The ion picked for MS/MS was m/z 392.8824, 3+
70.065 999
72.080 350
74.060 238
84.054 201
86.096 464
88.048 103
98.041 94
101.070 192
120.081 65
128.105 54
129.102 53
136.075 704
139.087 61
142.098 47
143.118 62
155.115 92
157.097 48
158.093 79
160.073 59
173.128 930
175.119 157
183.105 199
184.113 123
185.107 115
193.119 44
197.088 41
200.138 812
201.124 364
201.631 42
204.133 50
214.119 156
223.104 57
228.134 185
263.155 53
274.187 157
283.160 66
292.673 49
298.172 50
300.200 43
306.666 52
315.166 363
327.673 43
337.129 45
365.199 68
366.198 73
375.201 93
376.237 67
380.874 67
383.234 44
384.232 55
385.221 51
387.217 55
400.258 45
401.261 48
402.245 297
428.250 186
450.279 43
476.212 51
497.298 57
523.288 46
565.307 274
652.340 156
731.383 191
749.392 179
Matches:
1. TVNIPSYQVR | very strong
Elemental formula: C52H85N15O16
Monoisotopic mass: 1175.6299 Da
Mass error: -3.8 ppm
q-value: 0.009
Source protein: Small ribosomal subunit protein uS4 (rpsD, A0A7L9GHX5)
Protein's organism: Pseudomonas taiwanensis
Measured neutral mass: 1175.625 Da
Order taken from the database: T1-V2
Annotation: {"70.065": "imm. P", "72.080": "imm. V", "74.060": "a1", "86.096": "imm. L/I", "101.070": "imm. Q", "136.075": "imm. Y", "158.093": "y1-NH3", "173.128": "a2", "175.119": "y1", "200.138": "internal NI-CO", "201.124": "b2", "214.119": "internal VN", "228.134": "internal NI", "274.187": "y2", "283.160": "y4^2", "315.166": "b3", "366.198": "y6-H2O^2", "375.201": "y6^2", "384.232": "y3-H2O", "385.221": "y3-NH3", "400.258": "a4", "402.245": "y3", "428.250": "b4", "476.212": "internal PSYQ", "565.307": "y4", "652.340": "y5", "731.383": "y6-H2O", "749.392": "y6"}

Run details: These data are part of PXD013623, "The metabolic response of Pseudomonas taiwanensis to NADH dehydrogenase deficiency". Species: Pseudomonas taiwanensis. Experimental condition: strain: VLB120; material: cells. The digestion used trypsin. Analysis was carried out on 6550 iFunnel Q-TOF LC/MS.